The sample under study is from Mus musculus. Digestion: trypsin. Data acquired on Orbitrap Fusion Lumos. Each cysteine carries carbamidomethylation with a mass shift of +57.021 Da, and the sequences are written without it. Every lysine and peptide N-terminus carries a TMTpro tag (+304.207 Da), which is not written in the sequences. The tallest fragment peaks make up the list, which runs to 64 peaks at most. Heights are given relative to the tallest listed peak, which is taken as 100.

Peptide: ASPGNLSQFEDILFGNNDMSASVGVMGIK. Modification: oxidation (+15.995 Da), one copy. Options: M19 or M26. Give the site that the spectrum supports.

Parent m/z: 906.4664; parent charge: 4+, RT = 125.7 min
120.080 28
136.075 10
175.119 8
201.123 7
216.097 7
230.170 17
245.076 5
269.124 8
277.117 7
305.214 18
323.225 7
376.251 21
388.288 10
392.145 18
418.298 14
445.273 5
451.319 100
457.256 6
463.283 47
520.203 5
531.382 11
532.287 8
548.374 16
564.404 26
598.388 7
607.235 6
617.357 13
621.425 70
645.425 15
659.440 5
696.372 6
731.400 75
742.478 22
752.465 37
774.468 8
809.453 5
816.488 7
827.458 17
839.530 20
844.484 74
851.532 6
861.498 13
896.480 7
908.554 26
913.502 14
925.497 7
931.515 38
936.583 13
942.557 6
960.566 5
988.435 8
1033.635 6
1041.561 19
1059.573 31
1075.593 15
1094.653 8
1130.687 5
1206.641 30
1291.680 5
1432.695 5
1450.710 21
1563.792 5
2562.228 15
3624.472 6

Position of the modification: M19. Written out: ASPGNLSQFEDILFGNNDM(+15.99)SASVGVMGIK. Ion evidence (y4 at 752.465, y6 at 908.554 and y8 at 1094.653) fits M19, not M26.

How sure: secure
Peak annotations:
Imm-F 120.08
int LS 201.12
int SQ 216.10
int ED 245.08
int PGN 269.12
int FE 277.12
whole tag 305.21
b1 376.25
int FED 392.15
b2-H2O 445.27
y1 451.32
b2 463.28
int QFED 520.20
y2 564.40
b4 617.36
y3 621.43
b5 731.40
y4 752.47
a6 816.49
b6-NH3 827.46
b6 844.48
y5 851.53
y6 908.55
b7-H2O 913.50
b7 931.52
b8-H2O 1041.56
b8 1059.57
y8 1094.65
b9 1206.64
b11-H2O 1432.70
b11 1450.71
b12 1563.79